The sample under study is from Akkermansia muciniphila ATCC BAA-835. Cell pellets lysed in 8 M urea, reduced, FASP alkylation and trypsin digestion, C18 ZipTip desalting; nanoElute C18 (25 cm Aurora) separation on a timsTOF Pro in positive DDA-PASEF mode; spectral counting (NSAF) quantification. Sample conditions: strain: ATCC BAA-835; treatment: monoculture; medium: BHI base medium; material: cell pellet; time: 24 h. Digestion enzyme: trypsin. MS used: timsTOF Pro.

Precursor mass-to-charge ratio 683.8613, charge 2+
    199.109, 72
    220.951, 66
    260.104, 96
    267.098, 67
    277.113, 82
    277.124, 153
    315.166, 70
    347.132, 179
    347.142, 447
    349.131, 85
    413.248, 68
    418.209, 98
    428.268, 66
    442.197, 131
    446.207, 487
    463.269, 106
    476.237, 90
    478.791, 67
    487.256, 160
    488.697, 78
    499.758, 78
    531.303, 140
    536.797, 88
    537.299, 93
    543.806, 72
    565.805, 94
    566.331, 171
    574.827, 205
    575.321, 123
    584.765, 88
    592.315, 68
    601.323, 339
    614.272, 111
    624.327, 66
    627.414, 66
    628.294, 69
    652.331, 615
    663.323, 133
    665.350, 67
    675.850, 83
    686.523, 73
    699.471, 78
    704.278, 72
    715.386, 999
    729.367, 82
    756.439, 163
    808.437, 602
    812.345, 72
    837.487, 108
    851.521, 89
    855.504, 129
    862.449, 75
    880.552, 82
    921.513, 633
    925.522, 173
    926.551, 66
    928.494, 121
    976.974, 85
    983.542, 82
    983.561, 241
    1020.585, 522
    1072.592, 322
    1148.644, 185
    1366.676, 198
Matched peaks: y3 +FEF = 442.197 | y5 +PL = 652.331 | y6 +R = 808.437 | y7 +L = 921.513 | y8 +V = 1020.585 | y9 +Q = 1148.644 | y9^2+ = 574.827 | b3 +SMQ = 347.142 | b4 +V = 446.207 | b6 +LR = 715.386 | b8 +PL = 925.522 | b8^2+ = 463.269 | b9 +F = 1072.592 | b9^2+ = 536.797 | b10^2+ +E = 601.323 | y2-H2O = 277.124 | b10-H2O^2+ = 592.315 | a4 = 418.209 | int MQ = 260.104 | int PLFE = 487.256 | b9^2+ M+1 = 537.299
Best candidate: SMQVLRPLFEF [high, 99%]
PTMs: none
Elemental formula: C64H99N15O16S
Calculated mass: 1365.7115 Da
Precursor error: -2.5 ppm
Bond coverage: 8 of 10
Protein match: Pyruvate flavodoxin/ferredoxin oxidoreductase domain protein (Amuc_0799, B2UQ98)
Protein positions: 818-828
Measured neutral mass: 1365.708 Da
Termini: one end was not made by the enzyme
Order not fixed by the main ion series: S1-M2, P7-L8